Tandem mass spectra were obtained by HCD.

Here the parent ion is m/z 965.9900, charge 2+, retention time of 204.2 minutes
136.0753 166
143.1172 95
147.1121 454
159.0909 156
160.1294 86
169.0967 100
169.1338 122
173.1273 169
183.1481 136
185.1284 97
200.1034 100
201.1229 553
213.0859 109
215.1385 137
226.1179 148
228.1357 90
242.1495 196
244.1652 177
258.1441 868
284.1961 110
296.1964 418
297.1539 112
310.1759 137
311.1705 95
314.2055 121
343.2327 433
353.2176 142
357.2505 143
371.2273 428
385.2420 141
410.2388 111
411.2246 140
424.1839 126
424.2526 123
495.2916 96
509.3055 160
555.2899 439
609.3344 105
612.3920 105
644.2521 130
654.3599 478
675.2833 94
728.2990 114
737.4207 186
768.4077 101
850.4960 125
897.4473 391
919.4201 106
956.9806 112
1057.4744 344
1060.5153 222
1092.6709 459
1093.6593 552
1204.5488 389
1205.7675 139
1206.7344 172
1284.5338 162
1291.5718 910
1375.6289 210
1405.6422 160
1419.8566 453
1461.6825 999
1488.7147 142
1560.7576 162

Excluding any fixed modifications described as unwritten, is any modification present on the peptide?
Yes, specifically carbamidomethylation on C10.

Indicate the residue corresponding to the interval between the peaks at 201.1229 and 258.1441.
Between the peaks lies a gap of 57.0212, matching glycine (G), for which the residue mass is 57.0215.

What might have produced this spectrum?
{"SLGLVGLSFC[Carbamidomethyl]GADVGGFFK": "very strong, 99%"}

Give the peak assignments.
147.1121 = y1 +K, 555.2899 = y5, 654.3599 = y6 +V, 897.4473 = y9 +GAD, 1057.4744 = y10 +C[Carbamidomethyl], 1204.5488 = y11 +F, 1291.5718 = y12 +S, 1461.6825 = y14 +GL, 1560.7576 = y15 +V, 201.1229 = b2 +SL, 258.1441 = b3 +G, 371.2273 = b4 +L, 353.2176 = b4-18, 509.3055 = b6-18, 173.1273 = a2, 343.2327 = a4, 956.9806 = p-18(2+), 284.1961 = LGL internal

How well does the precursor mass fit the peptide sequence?
With a calculated m/z of 965.9902, the error comes to -0.2 ppm.

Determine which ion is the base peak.
The peak at m/z 1461.6825 belongs to y14, i.e. the last 14 residues (GLSFCGADVGGFFK), charge 1+.